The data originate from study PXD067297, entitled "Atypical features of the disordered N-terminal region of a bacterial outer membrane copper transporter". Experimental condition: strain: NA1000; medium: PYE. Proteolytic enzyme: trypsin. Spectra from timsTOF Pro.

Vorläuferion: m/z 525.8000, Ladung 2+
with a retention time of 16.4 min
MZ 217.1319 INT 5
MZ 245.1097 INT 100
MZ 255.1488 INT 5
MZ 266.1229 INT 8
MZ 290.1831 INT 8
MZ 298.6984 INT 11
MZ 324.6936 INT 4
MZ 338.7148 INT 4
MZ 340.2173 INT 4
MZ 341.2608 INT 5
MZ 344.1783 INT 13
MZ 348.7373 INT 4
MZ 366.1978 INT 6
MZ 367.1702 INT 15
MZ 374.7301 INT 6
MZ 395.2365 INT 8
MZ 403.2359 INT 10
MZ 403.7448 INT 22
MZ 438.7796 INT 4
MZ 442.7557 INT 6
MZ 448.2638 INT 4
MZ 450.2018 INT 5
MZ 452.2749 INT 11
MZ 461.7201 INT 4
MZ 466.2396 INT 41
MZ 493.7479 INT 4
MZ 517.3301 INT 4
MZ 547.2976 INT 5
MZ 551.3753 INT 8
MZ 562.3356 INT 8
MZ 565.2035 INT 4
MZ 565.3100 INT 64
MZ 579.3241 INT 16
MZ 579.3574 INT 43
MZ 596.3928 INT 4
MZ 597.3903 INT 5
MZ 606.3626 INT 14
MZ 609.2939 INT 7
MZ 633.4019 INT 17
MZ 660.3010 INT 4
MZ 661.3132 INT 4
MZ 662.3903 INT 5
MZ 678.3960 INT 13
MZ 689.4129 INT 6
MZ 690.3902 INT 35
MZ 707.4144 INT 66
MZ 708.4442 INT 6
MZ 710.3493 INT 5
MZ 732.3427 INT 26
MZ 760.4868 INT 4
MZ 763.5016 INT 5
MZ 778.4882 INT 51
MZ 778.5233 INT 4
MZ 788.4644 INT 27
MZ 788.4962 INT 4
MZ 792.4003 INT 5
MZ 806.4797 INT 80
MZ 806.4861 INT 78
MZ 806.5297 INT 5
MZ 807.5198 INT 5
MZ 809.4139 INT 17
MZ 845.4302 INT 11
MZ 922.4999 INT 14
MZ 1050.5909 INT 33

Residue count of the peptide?
Number of residues: 9.

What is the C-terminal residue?
Glutamate, E.

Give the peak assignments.
245.1097 → y2
344.1783 → y3
609.2939 → y5
710.3493 → y6
809.4139 → y7
922.4999 → y8
341.2608 → b3
579.3574 → b5
290.1831 → b5(2+)
707.4144 → b6
806.4861 → b7
403.7448 → b7(2+)
452.2749 → b8(2+)
792.4003 → y7-17
562.3356 → b5-17
689.4129 → b6-18
690.3902 → b6-17
788.4644 → b7-18
395.2365 → b7-17(2+)
778.4882 → a7
1050.5909 → p
266.1229 → int(HQ)
367.1702 → int(THQ)
466.2396 → int(VTHQ)

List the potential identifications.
{"KIVTHQVPE": "near certain, 99%"}

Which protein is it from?
ATP-dependent clp protease ATP-binding subunit ClpA (clpA, A0A0H3C9D6), residues 242 to 250.

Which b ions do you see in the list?
b3, b5, b6, b7 and b8.